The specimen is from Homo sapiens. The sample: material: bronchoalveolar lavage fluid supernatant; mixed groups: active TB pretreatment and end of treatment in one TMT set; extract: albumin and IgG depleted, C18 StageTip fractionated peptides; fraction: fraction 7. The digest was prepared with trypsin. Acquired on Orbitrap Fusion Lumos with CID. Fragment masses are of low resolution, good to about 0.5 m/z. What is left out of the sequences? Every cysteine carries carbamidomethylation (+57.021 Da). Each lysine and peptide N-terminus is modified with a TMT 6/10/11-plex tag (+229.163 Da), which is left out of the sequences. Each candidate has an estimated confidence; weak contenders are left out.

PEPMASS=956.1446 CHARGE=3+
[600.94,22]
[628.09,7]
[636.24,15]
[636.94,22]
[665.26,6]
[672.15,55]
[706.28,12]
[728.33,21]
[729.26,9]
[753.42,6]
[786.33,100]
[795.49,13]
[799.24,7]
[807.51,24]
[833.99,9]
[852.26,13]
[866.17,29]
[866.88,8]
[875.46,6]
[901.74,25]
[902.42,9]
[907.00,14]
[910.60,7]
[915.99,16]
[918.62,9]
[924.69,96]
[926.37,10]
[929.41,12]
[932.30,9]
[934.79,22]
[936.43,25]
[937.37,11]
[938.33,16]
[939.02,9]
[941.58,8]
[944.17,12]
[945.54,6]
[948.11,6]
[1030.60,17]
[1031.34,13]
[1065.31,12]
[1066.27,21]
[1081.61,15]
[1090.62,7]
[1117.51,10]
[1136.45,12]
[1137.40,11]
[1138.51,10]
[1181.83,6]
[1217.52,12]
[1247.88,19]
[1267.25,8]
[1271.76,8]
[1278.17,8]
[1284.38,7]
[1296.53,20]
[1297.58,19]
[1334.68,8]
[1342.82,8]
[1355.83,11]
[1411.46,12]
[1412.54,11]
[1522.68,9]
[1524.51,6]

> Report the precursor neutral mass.
Take the m/z, subtract 1.00728, multiply what remains by 3, and you get 2865.412 Da.

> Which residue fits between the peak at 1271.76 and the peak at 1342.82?
The residue mass of alanine (A) is 71.04, which matches the gap of 71.06.

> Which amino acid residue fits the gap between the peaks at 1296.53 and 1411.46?
gap=114.93; residue=aspartate (D); residue mass=115.03

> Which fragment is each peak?
600.94,b8²⁺
672.15,b10²⁺
706.28,y6 or y12²⁺
786.33,b12²⁺
807.51,y7
833.99,y15²⁺
866.17,b13²⁺
901.74,b14²⁺
924.69,b6
936.43,y8
937.37,y8 iso1
1030.60,b16²⁺
1136.45,y10
1217.52,b20²⁺
1271.76,b9
1296.53,y11
1297.58,y11 iso1
1342.82,b10
1411.46,y12
1412.54,y12 iso1
1524.51,y13

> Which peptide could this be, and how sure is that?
{"AWRPALYLAALDCAEETNSAVCR": "near certain, 99%"}

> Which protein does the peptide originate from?
Sulfhydryl oxidase 1 (QSOX1, O00391), residues 89 to 111.

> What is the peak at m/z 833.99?
m/z 833.99 is due to y15²⁺, that is, the last 15 residues (AALDCAEETNSAVCR), charge 2+.